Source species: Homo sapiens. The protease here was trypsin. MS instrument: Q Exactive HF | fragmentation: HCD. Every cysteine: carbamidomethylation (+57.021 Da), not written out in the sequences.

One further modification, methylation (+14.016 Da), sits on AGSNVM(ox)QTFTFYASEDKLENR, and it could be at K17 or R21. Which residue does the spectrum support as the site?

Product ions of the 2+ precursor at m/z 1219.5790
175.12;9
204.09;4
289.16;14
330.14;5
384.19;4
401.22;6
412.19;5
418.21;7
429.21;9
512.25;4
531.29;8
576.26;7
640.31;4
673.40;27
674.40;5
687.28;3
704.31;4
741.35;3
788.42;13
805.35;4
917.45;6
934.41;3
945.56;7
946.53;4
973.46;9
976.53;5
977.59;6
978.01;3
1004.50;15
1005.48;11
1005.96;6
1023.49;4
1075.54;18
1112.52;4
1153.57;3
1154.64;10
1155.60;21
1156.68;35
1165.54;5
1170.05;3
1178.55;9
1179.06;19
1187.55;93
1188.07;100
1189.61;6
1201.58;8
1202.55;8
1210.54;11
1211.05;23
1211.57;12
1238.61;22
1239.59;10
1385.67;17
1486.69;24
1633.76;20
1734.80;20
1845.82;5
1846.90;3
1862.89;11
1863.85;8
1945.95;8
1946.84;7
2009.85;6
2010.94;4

Take y1 at 175.12, y2 at 289.16 and y4 at 531.29: this evidence fits K17 and not R21. Localized to K17: AGSNVM(ox)QTFTFYASEDK(me)LENR.

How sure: 90%
Peak annotations: 673.40 = y5; 1211.05 = prec-NH3^2; 1238.61 = y10; 1075.54 = y9; 1385.67 = y11; 1004.50 = y8; 289.16 = y2; 788.42 = y6; 1862.89 = y15; 1005.48 = y16^2; 175.12 = y1; 429.21 = b5; 1945.95 = y16-CH4SO; 531.29 = y4; 418.21 = y3; 576.26 = b6; 401.22 = a5; 330.14 = b4; 412.19 = b5-NH3; 512.25 = b6-CH4SO; 805.35 = b8; 704.31 = b7; 640.31 = b7-CH4SO; 934.41 = b9-H2O; 687.28 = b7-NH3